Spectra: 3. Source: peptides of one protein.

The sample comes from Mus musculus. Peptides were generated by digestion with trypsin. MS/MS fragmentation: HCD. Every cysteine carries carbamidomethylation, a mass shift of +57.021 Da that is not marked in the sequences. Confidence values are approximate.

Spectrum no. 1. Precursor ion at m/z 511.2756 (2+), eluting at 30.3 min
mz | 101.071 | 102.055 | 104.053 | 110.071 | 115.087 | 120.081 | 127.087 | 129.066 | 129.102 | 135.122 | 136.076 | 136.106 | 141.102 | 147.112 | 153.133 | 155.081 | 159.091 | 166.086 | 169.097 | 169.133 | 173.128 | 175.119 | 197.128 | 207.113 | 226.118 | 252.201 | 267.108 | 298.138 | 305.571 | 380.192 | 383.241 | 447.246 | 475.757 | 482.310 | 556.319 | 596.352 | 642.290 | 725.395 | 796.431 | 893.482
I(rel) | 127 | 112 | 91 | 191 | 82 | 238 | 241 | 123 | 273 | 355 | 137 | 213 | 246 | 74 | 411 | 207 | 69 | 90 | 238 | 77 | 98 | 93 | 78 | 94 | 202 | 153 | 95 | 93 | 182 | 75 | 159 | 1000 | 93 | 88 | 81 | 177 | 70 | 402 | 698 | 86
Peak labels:
447.246: y8²⁺
796.431: y7
153.133: y1
725.395: y6
135.122: y1-H2O
141.102: int. PA-CO
127.087: int. GP-CO
169.097: int. PA
136.106: y1-NH3
155.081: int. GP
226.118: b3
596.352: y5
383.241: y3
252.201: y2
101.071: a2
129.066: b2
102.055: E immonium
475.757: y9²⁺
298.138: int. PAE
104.053: M immonium
482.310: y4
893.482: y8
642.290: int. PAENVM
Top candidate: AGPAENVMVK[+6.0201], probability 99%

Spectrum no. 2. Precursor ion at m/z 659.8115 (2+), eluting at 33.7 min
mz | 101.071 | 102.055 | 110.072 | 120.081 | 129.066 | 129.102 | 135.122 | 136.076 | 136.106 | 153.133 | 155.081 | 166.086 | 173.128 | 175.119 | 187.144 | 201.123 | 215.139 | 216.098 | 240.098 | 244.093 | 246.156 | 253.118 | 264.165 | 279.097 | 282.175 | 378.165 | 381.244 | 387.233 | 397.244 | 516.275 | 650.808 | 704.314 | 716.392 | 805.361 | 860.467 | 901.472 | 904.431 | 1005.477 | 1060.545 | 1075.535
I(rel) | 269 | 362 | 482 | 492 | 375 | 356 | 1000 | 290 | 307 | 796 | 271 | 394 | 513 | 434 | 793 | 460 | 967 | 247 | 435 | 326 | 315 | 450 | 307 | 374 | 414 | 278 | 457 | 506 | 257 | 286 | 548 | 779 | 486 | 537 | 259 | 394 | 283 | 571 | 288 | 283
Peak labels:
135.122: y1-H2O
153.133: y1
650.808: precursor-H2O²⁺
387.233: y3
120.081: F immonium
716.392: y6
901.472: y8
102.055: E immonium
244.093: b2
136.106: y1-NH3
516.275: y4
1075.535: y10
101.071: a1
216.098: a2
Top candidate: QDSSGQSLESFK[+6.0201], probability 99%

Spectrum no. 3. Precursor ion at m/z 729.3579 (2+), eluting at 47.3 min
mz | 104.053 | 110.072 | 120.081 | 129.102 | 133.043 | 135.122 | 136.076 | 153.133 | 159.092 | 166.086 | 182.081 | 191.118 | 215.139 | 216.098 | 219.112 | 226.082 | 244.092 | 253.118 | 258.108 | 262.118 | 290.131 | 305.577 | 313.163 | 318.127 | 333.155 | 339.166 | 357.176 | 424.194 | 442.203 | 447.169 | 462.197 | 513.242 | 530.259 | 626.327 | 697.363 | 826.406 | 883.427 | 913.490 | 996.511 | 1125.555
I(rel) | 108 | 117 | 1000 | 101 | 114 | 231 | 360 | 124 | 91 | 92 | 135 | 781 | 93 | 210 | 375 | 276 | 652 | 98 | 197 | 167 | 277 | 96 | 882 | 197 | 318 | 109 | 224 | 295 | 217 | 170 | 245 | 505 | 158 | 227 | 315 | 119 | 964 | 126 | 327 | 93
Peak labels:
120.081: F immonium
883.427: y8
313.163: y2
191.118: a2
244.092: int. NE
513.242: y4
219.112: b2
996.511: y9
333.155: b3
697.363: y6
424.194: y3-H2O
226.082: int. NE-H2O
462.197: b4
135.122: y1-H2O
626.327: y5
357.176: int. NEL
442.203: y3
216.098: int. NE-CO
258.108: int. GEA
262.118: int. FN
153.133: y1
826.406: y7
133.043: C(cam) immonium
339.166: int. NEL-H2O
1125.555: y10
Top candidate: AFNELGEALAECK[+6.0201], probability 99%

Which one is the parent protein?
Myosin-binding protein C, fast-type (Mybpc2, Q5XKE0).

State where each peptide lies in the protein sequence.
QDSSGQSLESFK (154-165), AGPAENVMVK (928-937), AFNELGEALAECK (1117-1129).

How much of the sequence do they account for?
Coverage = 35/1136 residues = 3%.